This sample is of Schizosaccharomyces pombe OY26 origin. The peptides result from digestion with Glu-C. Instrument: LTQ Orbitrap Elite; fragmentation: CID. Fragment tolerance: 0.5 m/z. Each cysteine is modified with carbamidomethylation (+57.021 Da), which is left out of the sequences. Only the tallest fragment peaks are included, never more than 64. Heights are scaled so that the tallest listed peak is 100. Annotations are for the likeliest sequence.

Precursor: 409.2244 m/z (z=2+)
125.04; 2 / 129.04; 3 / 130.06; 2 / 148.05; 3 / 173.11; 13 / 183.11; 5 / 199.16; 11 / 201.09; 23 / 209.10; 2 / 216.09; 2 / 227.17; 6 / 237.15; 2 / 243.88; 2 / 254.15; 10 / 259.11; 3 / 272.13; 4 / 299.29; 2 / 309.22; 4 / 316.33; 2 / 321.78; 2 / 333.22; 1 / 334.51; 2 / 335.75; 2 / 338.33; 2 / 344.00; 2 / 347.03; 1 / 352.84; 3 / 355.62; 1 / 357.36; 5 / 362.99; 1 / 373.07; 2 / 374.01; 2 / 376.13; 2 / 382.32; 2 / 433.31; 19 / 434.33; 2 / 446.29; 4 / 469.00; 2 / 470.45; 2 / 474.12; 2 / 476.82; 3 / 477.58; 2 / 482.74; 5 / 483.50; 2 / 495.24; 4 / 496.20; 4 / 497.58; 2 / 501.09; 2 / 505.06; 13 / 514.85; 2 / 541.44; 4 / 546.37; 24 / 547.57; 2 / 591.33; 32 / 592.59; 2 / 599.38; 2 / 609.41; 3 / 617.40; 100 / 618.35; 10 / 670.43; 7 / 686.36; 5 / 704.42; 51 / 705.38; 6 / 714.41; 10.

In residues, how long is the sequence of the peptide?
The peptide is 7 residues long.

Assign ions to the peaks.
148.05 (y1+ +E) | 433.31 (y3+ +RE) | 546.37 (y4+ +I) | 617.40 (y5+ +A) | 309.22 (y5++) | 704.42 (y6+ +S) | 352.84 (y6++) | 201.09 (b2+ +IS) | 272.13 (b3+ +A) | 541.44 (b5+ +IR) | 670.43 (b6+ +E) | 259.11 (y2-H2O+) | 686.36 (y6-H2O+) | 183.11 (b2-H2O+) | 254.15 (b3-H2O+) | 173.11 (a2+) | 357.36 (a4+) | 434.33 (y3+ 13C) | 618.35 (y5+ 13C) | 705.38 (y6+ 13C)

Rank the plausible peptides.
ISAIREE (secure, 99%)

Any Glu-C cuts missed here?
Missed after E6; count 1.

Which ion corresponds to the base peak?
m/z 617.40 represents y5+, namely the last 5 residues (AIREE), charge 1+.